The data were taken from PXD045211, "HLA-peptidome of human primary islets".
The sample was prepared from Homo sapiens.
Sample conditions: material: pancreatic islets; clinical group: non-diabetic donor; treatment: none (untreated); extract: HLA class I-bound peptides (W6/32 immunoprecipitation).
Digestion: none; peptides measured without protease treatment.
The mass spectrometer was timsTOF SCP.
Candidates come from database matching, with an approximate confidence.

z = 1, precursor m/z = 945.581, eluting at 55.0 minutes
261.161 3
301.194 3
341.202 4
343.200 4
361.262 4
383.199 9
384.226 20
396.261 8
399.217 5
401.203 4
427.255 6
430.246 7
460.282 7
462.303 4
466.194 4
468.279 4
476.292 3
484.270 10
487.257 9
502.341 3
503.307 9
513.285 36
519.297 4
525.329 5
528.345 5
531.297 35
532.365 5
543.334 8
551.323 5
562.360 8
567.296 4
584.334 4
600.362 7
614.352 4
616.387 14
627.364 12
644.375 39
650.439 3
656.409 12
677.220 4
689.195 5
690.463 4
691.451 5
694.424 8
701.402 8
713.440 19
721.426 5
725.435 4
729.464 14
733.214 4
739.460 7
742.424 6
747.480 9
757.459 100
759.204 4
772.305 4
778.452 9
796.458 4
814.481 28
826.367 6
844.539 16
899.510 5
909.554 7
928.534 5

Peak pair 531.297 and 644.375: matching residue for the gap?
The gap is 113.078, which matches leucine or isoleucine (L/I), residue mass 113.084.

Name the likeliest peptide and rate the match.
TPGKFLLGL
Match probability: 99%

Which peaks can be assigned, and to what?
int FL = 261.16, b4 = 384.23, int PGKF = 430.25, int KFLL = 502.34, a5 = 503.31, b5-H2O = 513.29, b5 = 531.30, int PGKFL = 543.33, y5 = 562.36, a6 = 616.39, b6-NH3 = 627.36, b6 = 644.38, int PGKFLL = 656.41, y6 = 690.46, a7 = 729.46, b7-H2O = 739.46, y7 = 747.48, b7 = 757.46, b8-H2O = 796.46, b8 = 814.48, y8 = 844.54, parent-NH3 = 928.53